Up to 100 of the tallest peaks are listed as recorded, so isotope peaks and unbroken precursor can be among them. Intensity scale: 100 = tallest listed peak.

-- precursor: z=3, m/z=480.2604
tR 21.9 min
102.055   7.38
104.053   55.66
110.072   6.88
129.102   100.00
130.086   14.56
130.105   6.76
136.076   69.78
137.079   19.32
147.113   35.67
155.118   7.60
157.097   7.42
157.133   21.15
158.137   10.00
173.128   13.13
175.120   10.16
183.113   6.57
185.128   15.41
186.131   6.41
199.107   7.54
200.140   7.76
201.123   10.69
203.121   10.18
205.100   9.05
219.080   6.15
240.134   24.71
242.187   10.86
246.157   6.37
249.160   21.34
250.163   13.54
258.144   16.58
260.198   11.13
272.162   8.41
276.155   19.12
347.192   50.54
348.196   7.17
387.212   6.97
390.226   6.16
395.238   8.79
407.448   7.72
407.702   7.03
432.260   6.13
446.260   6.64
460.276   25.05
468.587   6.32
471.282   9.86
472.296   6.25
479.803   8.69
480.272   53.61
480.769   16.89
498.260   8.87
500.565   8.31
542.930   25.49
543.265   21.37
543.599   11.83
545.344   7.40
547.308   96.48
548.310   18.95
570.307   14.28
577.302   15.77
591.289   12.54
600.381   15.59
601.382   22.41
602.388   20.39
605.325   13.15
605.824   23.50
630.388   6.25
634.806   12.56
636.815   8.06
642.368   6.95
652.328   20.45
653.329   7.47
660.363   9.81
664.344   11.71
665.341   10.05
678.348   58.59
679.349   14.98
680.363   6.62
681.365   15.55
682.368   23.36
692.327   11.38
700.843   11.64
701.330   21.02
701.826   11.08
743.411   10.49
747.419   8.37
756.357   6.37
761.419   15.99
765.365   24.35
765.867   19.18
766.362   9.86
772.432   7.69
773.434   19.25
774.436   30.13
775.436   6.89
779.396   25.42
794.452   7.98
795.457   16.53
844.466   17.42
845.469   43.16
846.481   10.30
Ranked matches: {"LKVMSTTMSIAEK": 0.99}
PTMs: none
Chemical formula: C61H111N15O20S2
Calculated mass: 1437.7571 Da
Share of listed intensity explained: 36%
Bond coverage: 9 of 12
Measured neutral mass: 1437.759 Da
Peak assignments:
129.102 y1-H2O
547.308 y5
678.348 y6
104.053 immonium M
347.192 y3
147.113 y1
779.396 y7
460.276 y4
276.155 y2
548.310 y5 isotope
258.144 y2-H2O
761.419 b7
679.349 y6 isotope
130.086 y1-NH3
242.187 b2
743.411 b7-H2O
272.162 internal-SIA
102.055 immonium E
348.196 y3 isotope
642.368 b6-H2O
130.105 y1-H2O isotope
472.296 b4

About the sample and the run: Sampled organism(s): Akkermansia muciniphila ATCC BAA-835. Conditions of this sample: strain: MucT (ATCC BAA-835); material: cells; medium: basal medium; treatment: vehicle control; time: 21 h. Peptides were generated by digestion with trypsin. Note that the data were acquired on Orbitrap Exploris 480 with HCD fragmentation.